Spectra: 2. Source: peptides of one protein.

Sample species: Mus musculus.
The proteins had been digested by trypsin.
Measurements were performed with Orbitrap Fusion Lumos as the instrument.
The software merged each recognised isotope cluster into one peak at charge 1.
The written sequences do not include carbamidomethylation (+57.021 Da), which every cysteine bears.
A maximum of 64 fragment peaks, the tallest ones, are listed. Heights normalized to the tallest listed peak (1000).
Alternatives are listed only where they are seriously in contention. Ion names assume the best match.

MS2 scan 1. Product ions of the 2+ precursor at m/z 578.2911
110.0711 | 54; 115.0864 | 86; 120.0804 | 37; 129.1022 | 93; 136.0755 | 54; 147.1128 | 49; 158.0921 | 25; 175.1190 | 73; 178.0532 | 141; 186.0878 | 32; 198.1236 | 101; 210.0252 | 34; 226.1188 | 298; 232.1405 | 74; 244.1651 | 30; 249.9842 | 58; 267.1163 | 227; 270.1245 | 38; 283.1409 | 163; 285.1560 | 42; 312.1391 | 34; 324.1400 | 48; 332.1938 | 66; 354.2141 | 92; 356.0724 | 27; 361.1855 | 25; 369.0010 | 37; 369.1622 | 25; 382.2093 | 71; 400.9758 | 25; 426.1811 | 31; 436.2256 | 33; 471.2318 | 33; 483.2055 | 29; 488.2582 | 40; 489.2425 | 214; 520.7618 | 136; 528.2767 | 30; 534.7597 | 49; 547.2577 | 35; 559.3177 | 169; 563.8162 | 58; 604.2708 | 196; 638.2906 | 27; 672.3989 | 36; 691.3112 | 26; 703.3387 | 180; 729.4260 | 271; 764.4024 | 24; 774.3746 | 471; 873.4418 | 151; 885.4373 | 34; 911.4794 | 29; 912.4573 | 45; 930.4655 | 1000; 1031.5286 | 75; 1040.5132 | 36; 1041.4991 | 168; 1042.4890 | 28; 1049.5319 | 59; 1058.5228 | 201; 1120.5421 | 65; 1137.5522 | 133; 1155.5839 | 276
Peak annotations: 175.12 y1, 232.14 y2, 361.19 y3, 489.24 y4, 604.27 y5, 703.34 y6, 774.37 y7, 873.44 y8, 930.47 y9, 1058.52 y10, 226.12 b2, 283.14 b3, 382.21 b4, 158.09 y1-NH3, 471.23 y4-H2O, 912.46 y9-H2O, 1040.51 y10-H2O, 1041.50 y10-NH3, 520.76 y10-H2O^2, 198.12 a2, 354.21 a4, 1155.58 precursor, 186.09 internal QG, 285.16 internal QGV
Proposed sequence: PQGVAVDQEGR (very high, 99%)

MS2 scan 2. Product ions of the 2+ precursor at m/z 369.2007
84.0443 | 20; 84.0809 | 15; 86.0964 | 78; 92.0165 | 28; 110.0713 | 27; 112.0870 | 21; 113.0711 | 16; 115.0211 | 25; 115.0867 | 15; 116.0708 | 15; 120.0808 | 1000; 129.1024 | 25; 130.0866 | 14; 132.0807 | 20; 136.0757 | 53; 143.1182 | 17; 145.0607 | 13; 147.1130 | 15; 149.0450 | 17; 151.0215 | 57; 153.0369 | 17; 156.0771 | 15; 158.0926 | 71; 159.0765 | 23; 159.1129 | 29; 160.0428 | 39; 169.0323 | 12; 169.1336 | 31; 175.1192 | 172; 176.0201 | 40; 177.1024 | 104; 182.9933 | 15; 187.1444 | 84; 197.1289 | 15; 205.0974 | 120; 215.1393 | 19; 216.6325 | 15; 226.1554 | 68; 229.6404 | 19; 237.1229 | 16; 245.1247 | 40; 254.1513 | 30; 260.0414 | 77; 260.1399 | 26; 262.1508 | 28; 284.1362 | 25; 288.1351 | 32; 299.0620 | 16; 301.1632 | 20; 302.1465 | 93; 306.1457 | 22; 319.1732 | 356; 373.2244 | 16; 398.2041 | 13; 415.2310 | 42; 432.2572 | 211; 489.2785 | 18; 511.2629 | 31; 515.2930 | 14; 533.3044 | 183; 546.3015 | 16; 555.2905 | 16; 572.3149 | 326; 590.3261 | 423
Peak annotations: 175.12 y1, 262.15 y2, 319.17 y3, 432.26 y4, 216.63 y4^2, 533.30 y5, 590.33 y6, 205.10 b2, 306.15 b3, 158.09 y1-NH3, 245.12 y2-NH3, 301.16 y3-H2O, 302.15 y3-NH3, 415.23 y4-NH3, 515.29 y5-H2O, 572.31 y6-H2O, 288.14 b3-H2O, 177.10 a2, 145.06 internal GS, 159.08 internal GT, 187.14 internal TL-CO, 197.13 internal TL-H2O, 215.14 internal TL, 86.10 imm(L/I), 112.09 imm(R-NH3), 120.08 imm(F)
Proposed sequence: FGTLGSR (very high, 99%)

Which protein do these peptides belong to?
E3 ubiquitin-protein ligase TRIM71 (Trim71, Q1PSW8).

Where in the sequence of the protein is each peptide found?
FGTLGSR (630-636), PQGVAVDQEGR (784-794).

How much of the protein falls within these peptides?
Coverage by residue: 18 of 855 (2%).